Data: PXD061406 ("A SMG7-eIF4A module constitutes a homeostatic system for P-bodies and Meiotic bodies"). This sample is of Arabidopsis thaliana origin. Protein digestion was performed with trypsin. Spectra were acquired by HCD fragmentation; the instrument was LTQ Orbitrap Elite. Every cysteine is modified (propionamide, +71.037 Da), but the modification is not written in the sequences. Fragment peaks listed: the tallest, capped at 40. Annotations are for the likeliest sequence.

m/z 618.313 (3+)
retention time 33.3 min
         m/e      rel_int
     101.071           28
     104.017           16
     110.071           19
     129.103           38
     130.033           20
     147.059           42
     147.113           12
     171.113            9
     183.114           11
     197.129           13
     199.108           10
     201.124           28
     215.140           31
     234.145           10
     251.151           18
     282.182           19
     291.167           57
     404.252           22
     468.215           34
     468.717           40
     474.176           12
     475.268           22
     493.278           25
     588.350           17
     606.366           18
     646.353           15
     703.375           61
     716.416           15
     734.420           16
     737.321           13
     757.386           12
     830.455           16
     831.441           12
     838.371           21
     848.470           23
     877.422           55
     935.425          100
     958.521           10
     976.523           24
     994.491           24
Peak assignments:
147.113	y(1) +K
234.145	y(2) +S
291.167	y(3) +G
404.252	y(4) +I
646.353	y(6) +NQ
703.375	y(7) +G
877.422	y(8) +C
493.278	b(4)
606.366	b(5) +I
734.420	b(6) +Q
848.470	b(8) +GG
976.523	b(9) +Q
129.103	y(1)-H2O
475.268	b(4)-H2O
588.350	b(5)-H2O
716.416	b(6)-H2O
830.455	b(8)-H2O
831.441	b(8)-NH3
958.521	b(9)-H2O
215.140	a(2)
171.113	internal IG
251.151	internal LH
474.176	internal QCGN
101.071	Imm-Q
110.071	Imm-H
Proposed peptide: EILHIQGGQCGNQIGSK
Confidence in the match: 99%
PTMs: only the fixed ones
Elemental formula: C77H129N25O26S
Theoretical neutral mass: 1851.9261 Da
Intensity explained: 59%
Bond coverage: 11 of 16
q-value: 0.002
Neutral mass: 1851.917 Da
Order not fixed by the main ion series: E1-H4, N12-Q13